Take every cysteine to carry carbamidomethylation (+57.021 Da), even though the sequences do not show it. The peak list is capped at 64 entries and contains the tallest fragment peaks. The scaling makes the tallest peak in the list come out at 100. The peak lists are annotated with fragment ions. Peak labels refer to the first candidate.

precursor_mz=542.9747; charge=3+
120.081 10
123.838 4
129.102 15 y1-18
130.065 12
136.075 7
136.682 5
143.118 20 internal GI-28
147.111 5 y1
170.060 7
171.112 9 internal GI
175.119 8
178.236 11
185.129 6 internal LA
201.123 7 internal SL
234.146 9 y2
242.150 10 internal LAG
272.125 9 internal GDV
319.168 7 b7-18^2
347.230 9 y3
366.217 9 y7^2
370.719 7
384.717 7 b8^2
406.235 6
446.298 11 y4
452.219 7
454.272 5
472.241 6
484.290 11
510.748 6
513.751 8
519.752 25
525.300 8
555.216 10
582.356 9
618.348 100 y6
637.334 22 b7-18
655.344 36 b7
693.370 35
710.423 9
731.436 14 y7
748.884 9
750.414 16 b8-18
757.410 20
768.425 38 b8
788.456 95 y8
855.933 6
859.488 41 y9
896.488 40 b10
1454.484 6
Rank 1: GEKPVGSLAGIGDVLSK (0.99)
Calculated monoisotopic mass: 1625.8988 Da
Precursor mass error: +2.1 ppm
Backbone bonds with an ion: 9 of 16
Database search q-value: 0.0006
Protein match: Barrier-to-autointegration factor (Banf1, O54962)
Organism: Mus musculus
Specificity: one end was not made by the enzyme
Order not fixed by the main ion series: G1-S7, G12-D13

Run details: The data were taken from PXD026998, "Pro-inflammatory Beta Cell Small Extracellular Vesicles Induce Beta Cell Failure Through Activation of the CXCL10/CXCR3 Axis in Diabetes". Species of origin: Mus musculus. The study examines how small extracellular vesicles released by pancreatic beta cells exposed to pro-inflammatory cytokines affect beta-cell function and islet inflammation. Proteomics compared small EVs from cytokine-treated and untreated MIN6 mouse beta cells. Recorded for this sample: strain: MIN6; material: small extracellular vesicles from beta cells. Proteins were digested with trypsin. Precursors were fragmented using HCD; instrument: Orbitrap Fusion Lumos.